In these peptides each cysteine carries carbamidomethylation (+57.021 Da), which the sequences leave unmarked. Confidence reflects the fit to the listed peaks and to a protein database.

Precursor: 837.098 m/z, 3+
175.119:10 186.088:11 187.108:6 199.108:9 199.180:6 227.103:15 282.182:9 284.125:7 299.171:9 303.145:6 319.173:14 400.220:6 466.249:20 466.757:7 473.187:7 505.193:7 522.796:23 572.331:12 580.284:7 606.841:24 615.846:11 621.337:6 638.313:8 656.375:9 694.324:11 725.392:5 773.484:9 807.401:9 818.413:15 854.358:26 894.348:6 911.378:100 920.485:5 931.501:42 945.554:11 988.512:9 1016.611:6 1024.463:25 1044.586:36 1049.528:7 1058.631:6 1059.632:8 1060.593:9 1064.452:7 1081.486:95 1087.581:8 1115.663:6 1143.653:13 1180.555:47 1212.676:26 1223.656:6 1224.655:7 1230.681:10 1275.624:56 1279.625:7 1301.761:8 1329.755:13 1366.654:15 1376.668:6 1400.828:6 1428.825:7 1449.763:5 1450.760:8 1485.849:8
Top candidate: YRPLGSSGLLVSVVGLGCNNFGSR
Match probability: 90%
Mods: only the fixed ones; Molecular formula: C109H177N33O33S; Monoisotopic mass: 2508.2907 Da; Intensity explained: 68%; Protein: Oxidoreductase (FRAAL0954, Q0RS45); Species: Frankia alni; Observed mass: 2508.272 Da; Order taken from the database: Y1-G8, N20-F21, G22-S23
Assigned peaks: {"175.119": "y1", "187.108": "int VS", "303.145": "b2-NH3", "319.173": "y3", "522.796": "b10^2", "572.331": "b11^2", "580.284": "y5", "606.841": "b12-H2O^2", "615.846": "b12^2", "656.375": "b13-H2O^2", "694.324": "y6", "818.413": "b8", "854.358": "y7", "894.348": "y8-NH3", "911.378": "y8", "931.501": "b9", "1024.463": "y9", "1044.586": "b10", "1064.452": "y10-NH3", "1081.486": "y10", "1115.663": "a11", "1143.653": "b11", "1180.555": "y11", "1212.676": "b12-H2O", "1230.681": "b12", "1279.625": "y12", "1301.761": "a13", "1329.755": "b13", "1366.654": "y13", "1400.828": "a14", "1428.825": "b14", "1485.849": "b15"}

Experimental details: Material from Frankia alni ACN14a was analysed. Experimental condition: strain: ACN14a. Proteins were subjected to digestion with trypsin. Mass spectrometer: Q Exactive.